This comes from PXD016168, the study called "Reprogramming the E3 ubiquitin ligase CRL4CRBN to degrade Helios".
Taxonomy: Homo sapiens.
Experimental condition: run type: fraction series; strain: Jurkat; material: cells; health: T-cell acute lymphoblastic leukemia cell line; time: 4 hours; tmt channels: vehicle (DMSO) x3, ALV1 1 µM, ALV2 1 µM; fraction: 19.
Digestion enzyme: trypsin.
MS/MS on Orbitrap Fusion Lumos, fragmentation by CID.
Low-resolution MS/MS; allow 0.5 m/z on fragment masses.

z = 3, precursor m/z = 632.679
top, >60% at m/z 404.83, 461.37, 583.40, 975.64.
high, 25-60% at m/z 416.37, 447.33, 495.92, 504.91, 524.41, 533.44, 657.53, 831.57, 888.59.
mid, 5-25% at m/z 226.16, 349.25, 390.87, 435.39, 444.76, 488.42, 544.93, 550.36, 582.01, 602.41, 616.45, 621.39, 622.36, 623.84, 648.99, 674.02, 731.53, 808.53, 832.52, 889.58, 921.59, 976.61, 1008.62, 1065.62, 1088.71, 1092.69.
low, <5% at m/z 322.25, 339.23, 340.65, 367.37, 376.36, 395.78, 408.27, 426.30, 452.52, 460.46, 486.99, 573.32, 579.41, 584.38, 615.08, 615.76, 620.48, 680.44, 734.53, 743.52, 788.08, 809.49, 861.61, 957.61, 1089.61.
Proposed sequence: [TMT6plex]-HTDPQISGPLADLFR [near certain, 99%]
Mods: a TMT 6/10/11-plex tag on the N-terminus
Molecular formula: C82[13C]4H135N22[15N]O25
Calculated mass: 1895.0104 Da
Bond coverage: 13 of 14
From protein: Sex comb on midleg-like protein 2 (SCML2, Q9UQR0)
Protein's organism: Homo sapiens
Annotated peaks:
322.25,y2
435.39,y3
550.36,y4
621.39,y5
734.53,y6
831.57,y7
416.37,y7(2+)
888.59,y8
444.76,y8(2+)
975.64,y9
488.42,y9(2+)
1088.71,y10
544.93,y10(2+)
657.53,y12(2+)
367.37,b1
583.40,b3
680.44,b4
808.53,b5
404.83,b5(2+)
921.59,b6
461.37,b6(2+)
1008.62,b7
504.91,b7(2+)
1065.62,b8
582.01,b9(2+)
674.02,b11(2+)
731.53,b12(2+)
788.08,b13(2+)
861.61,b14(2+)
957.61,y9-H2O
495.92,b7-H2O(2+)
524.41,b8-H2O(2+)
339.23,a1
533.44,b8(2+) or y4-NH3
584.38,b3 iso1
622.36,y5 iso1
809.49,b5 iso1
832.52,y7 iso1
889.58,y8 iso1
976.61,y9 iso1
1089.61,y10 iso1